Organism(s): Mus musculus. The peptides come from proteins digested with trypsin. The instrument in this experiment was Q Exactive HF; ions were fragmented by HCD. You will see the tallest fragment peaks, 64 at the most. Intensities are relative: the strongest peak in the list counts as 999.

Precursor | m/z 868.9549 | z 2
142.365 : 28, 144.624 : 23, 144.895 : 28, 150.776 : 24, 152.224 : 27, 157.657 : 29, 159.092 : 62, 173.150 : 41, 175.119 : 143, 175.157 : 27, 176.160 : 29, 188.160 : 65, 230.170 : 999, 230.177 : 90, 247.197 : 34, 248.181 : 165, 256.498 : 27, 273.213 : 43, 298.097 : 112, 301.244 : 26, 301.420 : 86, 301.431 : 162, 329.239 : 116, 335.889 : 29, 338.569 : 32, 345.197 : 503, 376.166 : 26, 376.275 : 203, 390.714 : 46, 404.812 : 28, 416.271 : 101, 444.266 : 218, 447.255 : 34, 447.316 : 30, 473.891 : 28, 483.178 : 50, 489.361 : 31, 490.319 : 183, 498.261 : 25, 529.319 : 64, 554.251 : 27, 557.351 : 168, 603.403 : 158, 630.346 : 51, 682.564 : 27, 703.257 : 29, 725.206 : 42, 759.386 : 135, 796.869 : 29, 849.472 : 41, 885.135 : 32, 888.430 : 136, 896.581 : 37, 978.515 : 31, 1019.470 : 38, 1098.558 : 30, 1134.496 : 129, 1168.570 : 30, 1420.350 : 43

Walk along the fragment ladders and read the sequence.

The precursor at m/z 868.9549, charge 2+, has a neutral mass of 1735.895 Da.

y ions read from the C-terminal end; the starting point is water plus a proton (19.018):
y1 376.275: +357.257 = K(+229.16)
y2 490.319: +114.044 = N
y3 603.403: +113.084 = L/I
y5 849.472: +246.069 = a gap consistent with D + M
y6 978.515: +129.043 = E
Last y -> MH+ (whole peptide): 758.39 = a gap of unknown composition

b ladder, read from the N-terminal end, beginning with a proton (1.007):
b1 345.197: +344.190 = D with the terminal +229.16
b2 444.266: +99.069 = V
b3 630.346: +186.080 = W
b4 759.386: +129.040 = E
b5 888.430: +129.044 = E
b6 1019.470: +131.040 = M
b7 1134.496: +115.026 = D
The last b ion falls 584.40 short of MH+ minus water, which corresponds to a gap of unknown composition

The peptide that matches is [+229.1629]-DVWEEMDINK[+229.1629], with a calculated mass of 1735.886 Da. The mass differences alone cannot distinguish L from I.

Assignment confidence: 99%
Ions assigned:
imm. W	159.092
whole tag	230.170
b_1	345.197
y_1	376.275
a_2	416.271
b_2	444.266
y_2	490.319
y_3	603.403
b_3	630.346
b_4	759.386
y_5	849.472
b_5	888.430
y_6	978.515
b_6	1019.470
b_7	1134.496